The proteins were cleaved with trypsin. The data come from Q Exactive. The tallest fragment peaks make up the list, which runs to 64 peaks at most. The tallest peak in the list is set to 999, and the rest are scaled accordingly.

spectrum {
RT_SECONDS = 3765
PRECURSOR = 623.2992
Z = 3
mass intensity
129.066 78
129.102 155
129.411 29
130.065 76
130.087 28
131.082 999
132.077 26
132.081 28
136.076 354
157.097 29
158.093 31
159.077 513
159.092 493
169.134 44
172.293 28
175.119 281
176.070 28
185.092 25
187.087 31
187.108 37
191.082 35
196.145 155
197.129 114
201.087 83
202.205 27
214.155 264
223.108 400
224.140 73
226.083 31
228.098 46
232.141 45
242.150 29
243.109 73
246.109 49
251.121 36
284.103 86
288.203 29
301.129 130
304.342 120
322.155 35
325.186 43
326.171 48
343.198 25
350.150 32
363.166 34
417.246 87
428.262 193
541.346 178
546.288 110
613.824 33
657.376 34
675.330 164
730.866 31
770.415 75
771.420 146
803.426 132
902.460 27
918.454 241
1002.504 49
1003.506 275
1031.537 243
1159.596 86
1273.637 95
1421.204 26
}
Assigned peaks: y1 +R = 175.119 | y3 +LE = 417.246 | y4 +E = 546.288 | y5 +E = 675.330 | y6 +K = 803.426 | y7 +D = 918.454 | y8 +I = 1031.537 | y9 +Q = 1159.596 | y10 +N = 1273.637 | b2 +SA = 159.077 | b3 +S = 246.109 | y1-NH3 = 158.093 | b3-H2O = 228.098 | a2 = 131.082 | internal NQ = 243.109 | internal WN = 301.129 | internal YW-CO = 322.155 | internal YW = 350.150 | imm. Y = 136.076 | imm. W = 159.092
Best hit: SASYWNQIDKEELER [very strong]
Modifications: none | Molecular formula: C81H122N22O29 | Calculated monoisotopic mass: 1866.8748 Da | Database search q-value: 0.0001 | Observed mass: 1866.876 Da
Probably co-isolated: QITMNDLPVGR [z=2] - y2 = 232.141 | b2 = 242.150 | b3 = 343.198 | y4 = 428.262 | y5 = 541.346 | y7 = 770.415 | y9 = 1002.504